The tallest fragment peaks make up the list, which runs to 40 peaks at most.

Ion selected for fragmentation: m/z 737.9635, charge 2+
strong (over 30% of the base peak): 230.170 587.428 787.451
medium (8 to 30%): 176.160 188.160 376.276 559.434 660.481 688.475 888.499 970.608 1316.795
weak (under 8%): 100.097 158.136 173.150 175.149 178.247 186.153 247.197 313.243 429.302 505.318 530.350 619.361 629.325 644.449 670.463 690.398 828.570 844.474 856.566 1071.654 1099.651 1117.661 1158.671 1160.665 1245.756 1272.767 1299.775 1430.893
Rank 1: [+229.1629]-K[+229.1629]TPANEK[+229.1629]
Posterior probability: 99%
Precursor error: +0.1 ppm | Bond coverage: 6 of 6 | Protein: Ribosomal L1 domain-containing protein 1 (RSL1D1, O76021) | Location: 374-380 | Organism: Homo sapiens | Measured neutral mass: 1473.912 Da | Stretches of unproven order: none
Identified fragments:
230.17 → intact tag
376.28 → y1
505.32 → y2
559.43 → a1
587.43 → b1
619.36 → y3
660.48 → a2
670.46 → b2-H2O
688.48 → b2
690.40 → y4
787.45 → y5
828.57 → a4
856.57 → b4
888.50 → y6
970.61 → b5
1071.65 → a6
1099.65 → b6

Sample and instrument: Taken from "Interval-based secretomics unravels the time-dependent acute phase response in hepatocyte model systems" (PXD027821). Taxon: Homo sapiens. Recorded for this sample: material: secretome (cell culture supernatant). The sample was digested using trypsin. MS/MS acquired on Q Exactive.